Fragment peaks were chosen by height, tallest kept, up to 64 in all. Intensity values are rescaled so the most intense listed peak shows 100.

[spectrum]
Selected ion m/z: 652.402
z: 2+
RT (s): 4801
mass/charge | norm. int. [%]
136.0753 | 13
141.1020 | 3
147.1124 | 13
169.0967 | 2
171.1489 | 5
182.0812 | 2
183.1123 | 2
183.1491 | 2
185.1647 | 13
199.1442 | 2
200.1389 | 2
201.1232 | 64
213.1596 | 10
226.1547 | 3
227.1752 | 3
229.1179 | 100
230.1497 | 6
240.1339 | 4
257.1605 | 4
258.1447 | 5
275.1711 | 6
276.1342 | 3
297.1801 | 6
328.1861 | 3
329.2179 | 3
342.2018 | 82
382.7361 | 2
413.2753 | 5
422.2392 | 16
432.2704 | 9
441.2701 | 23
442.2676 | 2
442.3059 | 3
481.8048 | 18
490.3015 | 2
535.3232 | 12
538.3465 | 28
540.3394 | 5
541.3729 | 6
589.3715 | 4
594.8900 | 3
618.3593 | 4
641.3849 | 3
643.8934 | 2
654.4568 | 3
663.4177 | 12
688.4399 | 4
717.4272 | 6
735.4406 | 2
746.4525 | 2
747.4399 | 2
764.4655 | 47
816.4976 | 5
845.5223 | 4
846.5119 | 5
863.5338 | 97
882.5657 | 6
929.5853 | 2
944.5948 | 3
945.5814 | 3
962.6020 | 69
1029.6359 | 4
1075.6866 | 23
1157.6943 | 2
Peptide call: DLLVVTKIFQK (very high, 99%)
Modifications: none | Share of listed intensity explained: 90% | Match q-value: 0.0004 | Stretches of unproven order: none
Peak identities: {"y1": 147.1124, "VV-CO internal": 171.1489, "LV-CO internal": 185.1647, "VV internal": 199.1442, "a2": 201.1232, "LV internal": 213.1596, "LL internal": 227.1752, "b2": 229.1179, "TK internal": 230.1497, "y2-H2O": 257.1605, "y2-NH3": 258.1447, "y2": 275.1711, "FQ internal": 276.1342, "VTK internal": 329.2179, "b3": 342.2018, "y6²⁺": 382.7361, "a4": 413.2753, "y3": 422.2392, "y7²⁺": 432.2704, "b4": 441.2701, "y8²⁺": 481.8048, "TKIF internal": 490.3015, "y4": 535.3232, "y9²⁺": 538.3465, "b5": 540.3394, "y10²⁺": 594.8900, "b6": 641.3849, "p-NH3²⁺": 643.8934, "y5": 663.4177, "y6-H2O": 746.4525, "y6-NH3": 747.4399, "y6": 764.4655, "y7-H2O": 845.5223, "y7-NH3": 846.5119, "y7": 863.5338, "b8": 882.5657, "y8-H2O": 944.5948, "y8-NH3": 945.5814, "y8": 962.6020, "b9": 1029.6359, "y9": 1075.6866, "b10": 1157.6943}

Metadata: Sample source (organism): Homo sapiens. Recorded for this sample: strain: LP-1; material: cell line MHC class I immunopeptides; extract: 50% acetonitrile C18 elution. The peptides under study were measured in the absence of a protease digestion step. Fragment spectra were generated by HCD and measured on Q Exactive.